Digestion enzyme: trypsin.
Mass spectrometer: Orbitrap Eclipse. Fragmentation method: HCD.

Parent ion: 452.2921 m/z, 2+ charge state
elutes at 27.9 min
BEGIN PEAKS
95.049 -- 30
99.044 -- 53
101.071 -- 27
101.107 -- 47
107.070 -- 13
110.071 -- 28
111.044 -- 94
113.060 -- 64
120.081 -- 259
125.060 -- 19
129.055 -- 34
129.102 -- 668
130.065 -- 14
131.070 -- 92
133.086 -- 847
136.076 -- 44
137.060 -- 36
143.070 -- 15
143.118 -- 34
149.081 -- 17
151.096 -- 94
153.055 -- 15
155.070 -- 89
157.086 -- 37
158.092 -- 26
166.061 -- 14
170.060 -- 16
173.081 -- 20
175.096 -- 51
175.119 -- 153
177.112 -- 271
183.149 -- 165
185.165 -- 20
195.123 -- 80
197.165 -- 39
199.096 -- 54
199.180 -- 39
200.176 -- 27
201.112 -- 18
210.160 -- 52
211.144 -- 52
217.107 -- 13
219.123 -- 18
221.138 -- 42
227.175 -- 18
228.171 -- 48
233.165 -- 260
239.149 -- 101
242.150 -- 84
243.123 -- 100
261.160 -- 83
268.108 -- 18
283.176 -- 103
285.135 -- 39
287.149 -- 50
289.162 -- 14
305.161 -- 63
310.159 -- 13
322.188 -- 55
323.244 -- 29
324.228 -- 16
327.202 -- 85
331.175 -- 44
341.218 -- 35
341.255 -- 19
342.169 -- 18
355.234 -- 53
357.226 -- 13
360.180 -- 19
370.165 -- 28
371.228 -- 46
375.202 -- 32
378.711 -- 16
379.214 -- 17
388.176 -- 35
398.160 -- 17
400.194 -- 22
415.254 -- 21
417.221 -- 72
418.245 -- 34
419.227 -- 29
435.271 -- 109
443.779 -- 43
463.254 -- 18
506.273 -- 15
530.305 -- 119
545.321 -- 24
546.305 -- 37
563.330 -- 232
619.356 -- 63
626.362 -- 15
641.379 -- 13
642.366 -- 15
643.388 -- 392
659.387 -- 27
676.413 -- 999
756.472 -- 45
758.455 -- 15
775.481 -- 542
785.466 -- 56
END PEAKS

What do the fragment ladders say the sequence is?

The neutral mass calculated from the precursor m/z 452.2921 and charge 2+ is 902.570 Da.

y-ion ladder, read starting at the C-terminus, from H2O plus a proton (19.018):
y1 175.119: +156.101 = R
y2 322.188: +147.069 = F
y3 435.271: +113.083 = L/I
y4 563.330: +128.059 = Q
y5 676.413: +113.083 = L/I
y6 775.481: +99.068 = V
Step from the final y ion to the whole peptide (MH+): 128.10 = K

b ladder, starting at 1.007 for a proton, read from the N-terminus:
b2 228.171: +227.164 = a gap that may be K + V (this step gives no order)
b3 341.255: +113.084 = L/I

Matched peptide: KVLQLFR. Calculated mass: 902.570 Da. The ladders do not distinguish L from I.

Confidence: very high, 99%
Matched peaks: y1 +R (175.119), y2 +F (322.188), y3 +L (435.271), y4 +Q (563.330), y5 +L (676.413), y6 +V (775.481), b2 +KV (228.171), b3 +L (341.255), y1-NH3 (158.092), y2-NH3 (305.161), y3-NH3 (418.245), y4-H2O (545.321), y4-NH3 (546.305), y5-NH3 (659.387), y6-NH3 (758.455), b2-H2O (210.160), b2-NH3 (211.144), b3-H2O (323.244), b3-NH3 (324.228), a1 (101.107), a2 (200.176), parent-NH3++ (443.779), internal VLQ (341.218), internal LQL (355.234), immonium Q (101.071), immonium F (120.081)